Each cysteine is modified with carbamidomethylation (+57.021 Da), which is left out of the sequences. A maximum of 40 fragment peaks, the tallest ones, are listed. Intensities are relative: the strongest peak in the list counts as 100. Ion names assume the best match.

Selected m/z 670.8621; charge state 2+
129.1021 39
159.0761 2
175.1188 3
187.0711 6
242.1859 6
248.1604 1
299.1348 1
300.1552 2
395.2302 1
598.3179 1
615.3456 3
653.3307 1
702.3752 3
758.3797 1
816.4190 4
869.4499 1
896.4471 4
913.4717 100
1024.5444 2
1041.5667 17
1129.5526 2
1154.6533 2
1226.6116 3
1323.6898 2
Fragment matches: [(175.1188, "y1"), (615.3456, "y5"), (702.3752, "y6"), (816.4190, "y7"), (913.4717, "y8"), (1041.5667, "y9"), (1154.6533, "y10"), (187.0711, "b2"), (300.1552, "b3"), (598.3179, "y5-NH3"), (896.4471, "y8-NH3"), (1024.5444, "y9-NH3"), (159.0761, "a2"), (242.1859, "int LK"), (299.1348, "int PNS")]
Top hit: DALKPNSPLTER (0.99)
PTMs: none
Calculated mass: 1339.7096 Da
Mass error: +0.1 ppm
Share of listed intensity explained: 76%
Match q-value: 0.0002
Observed mass: 1339.710 Da
Order not fixed by the main ion series: D1-A2, P8-E11

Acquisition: Peptides were produced with trypsin as the protease. For these measurements the instrument was Orbitrap Fusion Lumos.